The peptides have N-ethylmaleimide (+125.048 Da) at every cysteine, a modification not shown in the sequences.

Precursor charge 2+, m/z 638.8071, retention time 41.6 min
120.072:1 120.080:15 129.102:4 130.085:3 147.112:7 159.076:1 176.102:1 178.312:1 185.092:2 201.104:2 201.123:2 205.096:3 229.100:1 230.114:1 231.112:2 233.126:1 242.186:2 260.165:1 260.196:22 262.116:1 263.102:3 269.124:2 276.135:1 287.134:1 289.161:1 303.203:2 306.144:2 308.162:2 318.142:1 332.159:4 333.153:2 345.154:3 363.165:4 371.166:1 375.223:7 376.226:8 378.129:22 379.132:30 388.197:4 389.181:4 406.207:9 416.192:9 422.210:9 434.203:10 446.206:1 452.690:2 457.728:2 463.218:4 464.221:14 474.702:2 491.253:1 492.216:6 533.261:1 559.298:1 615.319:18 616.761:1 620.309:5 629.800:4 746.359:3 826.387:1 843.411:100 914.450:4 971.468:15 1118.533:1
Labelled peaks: y3 at 289.161, y6 at 615.319, y6^2 at 308.162, y7 at 746.359, y8 at 843.411, y8^2 at 422.210, y9 at 914.450, y9^2 at 457.728, y10 at 971.468, y11 at 1118.533, b2 at 159.076, b3 at 306.144, b4 at 363.165, b5 at 434.203, y8-17 at 826.387, b4-18 at 345.154, b5-18 at 416.192, a5 at 406.207, parent-18^2 at 629.800, internal-PM-28 at 201.104, internal-GF at 205.096, internal-PM at 229.100, internal-TQ at 230.114, internal-GFG at 262.116, internal-TQG-18 at 269.124, internal-FGA at 276.135, internal-TQG at 287.134, internal-GFGA at 333.153, immonium F at 120.080
ID: TGFGAPMPTQGGR
Certainty: almost certain
PTMs: none; Theoretical neutral mass: 1275.6030 Da; Precursor mass error: -2.6 ppm; Matched intensity: 57%; Observed mass: 1275.600 Da; Order taken from the database: T1-G2, P8-Q10, G11-R13

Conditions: Species listed for the study: Yarrowia lipolytica and Rhodotorula toruloides. Sample conditions: strain: IFO0880; material: cells; method: label-free data-dependent acquisition, Orbitrap Fusion Lumos. For digestion, trypsin was used. Fragmented by HCD.